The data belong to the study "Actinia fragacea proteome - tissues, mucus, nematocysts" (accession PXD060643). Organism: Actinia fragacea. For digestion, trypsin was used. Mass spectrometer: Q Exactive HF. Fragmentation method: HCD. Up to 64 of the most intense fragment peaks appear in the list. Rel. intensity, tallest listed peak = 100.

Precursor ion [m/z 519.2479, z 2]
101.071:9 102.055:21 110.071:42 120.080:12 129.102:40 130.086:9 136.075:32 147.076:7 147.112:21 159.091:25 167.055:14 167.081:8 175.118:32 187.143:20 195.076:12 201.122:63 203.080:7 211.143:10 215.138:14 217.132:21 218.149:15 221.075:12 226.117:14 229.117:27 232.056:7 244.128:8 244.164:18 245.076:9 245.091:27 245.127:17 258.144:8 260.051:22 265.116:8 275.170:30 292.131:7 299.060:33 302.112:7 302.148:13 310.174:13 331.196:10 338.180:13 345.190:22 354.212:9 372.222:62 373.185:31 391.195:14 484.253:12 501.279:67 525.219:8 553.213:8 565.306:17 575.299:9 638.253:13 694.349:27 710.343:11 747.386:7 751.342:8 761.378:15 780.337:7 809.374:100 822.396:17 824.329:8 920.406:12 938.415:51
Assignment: VEDENLYR
Probability correct: 0.99
Mods: none
Molecular formula: C44H68N12O17
Monoisotopic mass: 1036.4825 Da
Error: -1.2 ppm
Matched intensity: 32%
Bonds covered: 6 of 7
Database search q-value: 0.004
From protein: Fimbrin (LOC116306387, A0A6P8J2J9)
Observed mass: 1036.481 Da
Termini: one end was not made by the enzyme
Residues whose order the peaks leave open: N5-L6
Annotated peaks:
102.055 imm. E
136.075 imm. Y
175.118 y1
201.122 a2
229.117 b2
338.180 y2
391.195 internal-NLY
565.306 y4
694.349 y5
809.374 y6
920.406 y7-18
938.415 y7